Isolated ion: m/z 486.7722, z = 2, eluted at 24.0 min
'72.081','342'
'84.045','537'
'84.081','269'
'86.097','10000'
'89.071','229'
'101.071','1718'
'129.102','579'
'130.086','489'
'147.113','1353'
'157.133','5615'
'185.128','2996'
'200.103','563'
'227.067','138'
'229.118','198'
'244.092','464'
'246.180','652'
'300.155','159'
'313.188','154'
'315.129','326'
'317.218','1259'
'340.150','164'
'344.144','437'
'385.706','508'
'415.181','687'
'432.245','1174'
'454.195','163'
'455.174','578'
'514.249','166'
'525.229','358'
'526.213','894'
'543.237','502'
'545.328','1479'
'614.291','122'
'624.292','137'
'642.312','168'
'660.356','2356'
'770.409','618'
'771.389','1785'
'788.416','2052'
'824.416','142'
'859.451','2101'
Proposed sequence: LAQDLDAVK - 0.99
Modified residues: none; Formula: C42H73N11O15; Calculated mass: 971.5288 Da; Precursor error: +1.1 ppm; Bonds covered: 8 of 8; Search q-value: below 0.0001; From protein: Cell division control protein 42 homolog (SMACR_02216, A0A8S8ZPY8); Location: 147-155
Fragment assignments: 147.113: y1, 246.180: y2, 317.218: y3, 432.245: y4, 545.328: y5, 660.356: y6, 788.416: y7, 859.451: y8, 185.128: b2, 313.188: b3, 129.102: y1-H2O, 130.086: y1-NH3, 770.409: y7-H2O, 771.389: y7-NH3, 385.706: y7-H2O 2+, 157.133: a2, 200.103: int AQ, 229.118: int DL, 244.092: int QD, 300.155: int LDA, 315.129: int AQD, 344.144: int DLD, 415.181: int DLDA, 72.081: V immonium, 84.045: Q-NH3 immonium, 84.081: K-NH3 immonium, 86.097: L/I immonium, 101.071: Q immonium

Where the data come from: Biological source: Sordaria macrospora. The sample: strain: R19027 (wild type); genotype: wild type; genome: PRJNA391581; material: mycelium; time: 7 days; medium: BMM liquid medium; method: trypsin digestion, pH 8. Protease for the digest: trypsin.